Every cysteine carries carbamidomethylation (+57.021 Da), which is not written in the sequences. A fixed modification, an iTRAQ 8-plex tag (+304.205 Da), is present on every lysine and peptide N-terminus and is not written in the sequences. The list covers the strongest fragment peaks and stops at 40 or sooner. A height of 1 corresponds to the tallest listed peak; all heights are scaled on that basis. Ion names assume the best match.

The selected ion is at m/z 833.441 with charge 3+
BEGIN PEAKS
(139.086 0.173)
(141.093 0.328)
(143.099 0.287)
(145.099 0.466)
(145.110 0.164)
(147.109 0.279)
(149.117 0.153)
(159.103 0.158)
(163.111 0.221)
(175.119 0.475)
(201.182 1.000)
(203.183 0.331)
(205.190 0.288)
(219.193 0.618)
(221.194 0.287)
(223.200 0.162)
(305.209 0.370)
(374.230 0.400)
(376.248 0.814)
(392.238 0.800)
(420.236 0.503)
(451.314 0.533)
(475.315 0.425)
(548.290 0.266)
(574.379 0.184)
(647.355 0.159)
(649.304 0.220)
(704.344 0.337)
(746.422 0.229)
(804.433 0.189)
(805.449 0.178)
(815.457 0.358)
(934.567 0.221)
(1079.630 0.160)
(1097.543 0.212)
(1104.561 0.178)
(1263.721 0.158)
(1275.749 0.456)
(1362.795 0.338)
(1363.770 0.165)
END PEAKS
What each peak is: 175.119 = y1; 305.209 = whole tag; 376.248 = b1; 475.315 = b2; 574.379 = b3; 804.433 = b5; 934.567 = y5; 1263.721 = y8
Assignment: AVVDDNEGMSEINVNKR (prob. 99%)
PTMs: only the fixed ones
Molecular formula: C90[13C]14H176N30[15N]2O36S
Bond coverage: 7 of 16
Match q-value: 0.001
From protein: Hrp65 protein (C7M84_020310, A0A423SCI3)
Protein's organism: Penaeus vannamei

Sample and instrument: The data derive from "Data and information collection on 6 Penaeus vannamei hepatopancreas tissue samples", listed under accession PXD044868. The sample analysed here came from Penaeus vannamei. Conditions of this sample: material: hepatopancreas; treatment: white spot syndrome virus infection; time: 12 h post infection. Proteins were digested with trypsin. MS used: Q Exactive HF.